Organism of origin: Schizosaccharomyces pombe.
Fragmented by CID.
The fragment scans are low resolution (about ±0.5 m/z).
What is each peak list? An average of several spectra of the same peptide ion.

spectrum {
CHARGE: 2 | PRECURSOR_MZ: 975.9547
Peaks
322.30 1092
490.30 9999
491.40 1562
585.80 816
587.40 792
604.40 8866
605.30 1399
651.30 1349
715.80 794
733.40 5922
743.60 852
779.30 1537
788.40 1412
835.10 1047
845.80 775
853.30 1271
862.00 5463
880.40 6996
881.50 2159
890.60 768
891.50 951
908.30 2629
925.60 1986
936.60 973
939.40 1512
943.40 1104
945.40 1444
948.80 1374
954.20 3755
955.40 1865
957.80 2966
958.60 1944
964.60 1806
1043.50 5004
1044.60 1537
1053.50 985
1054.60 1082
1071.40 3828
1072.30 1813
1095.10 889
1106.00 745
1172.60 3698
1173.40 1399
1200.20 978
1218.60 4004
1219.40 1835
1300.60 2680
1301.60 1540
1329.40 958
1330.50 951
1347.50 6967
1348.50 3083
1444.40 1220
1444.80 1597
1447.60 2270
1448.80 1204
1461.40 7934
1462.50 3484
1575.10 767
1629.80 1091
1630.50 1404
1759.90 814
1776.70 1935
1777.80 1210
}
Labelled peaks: {"y2+": 322.30, "y4+": 490.30, "y5+": 604.40, "y6+": 733.40, "y7+": 880.40, "y8+": 1043.50, "y9+": 1172.60, "y10+": 1300.60, "y11+": 1447.60, "y12++": 788.40, "y13++": 862.00, "b5+": 651.30, "b6+": 779.30, "b7+": 908.30, "b8+": 1071.40, "b9+": 1218.60, "b10+": 1347.50, "b11+": 1461.40, "b13+": 1629.80, "b14+": 1776.70, "b7-H2O+": 890.60, "b7-NH3+": 891.50, "b8-H2O+": 1053.50, "b14-NH3+": 1759.90, "y4+ iso1": 491.40, "y5+ iso1": 605.30, "y7+ iso1": 881.50, "y8+ iso1": 1044.60, "b8+ iso1": 1072.30, "y9+ iso1": 1173.40, "b9+ iso1": 1219.40, "y10+ iso1": 1301.60, "b10+ iso1": 1348.50, "b11+ iso1": 1462.50, "b14+ iso1": 1777.80}
Call: DIFQFQEYFENPAFR - 99%
Mods: none | Molecular formula: C93H123N21O26 | Theoretical neutral mass: 1949.8948 Da | Matched intensity: 74% | From protein: Elongator complex protein 3 (elp3, O14023) | Position in protein: 294-308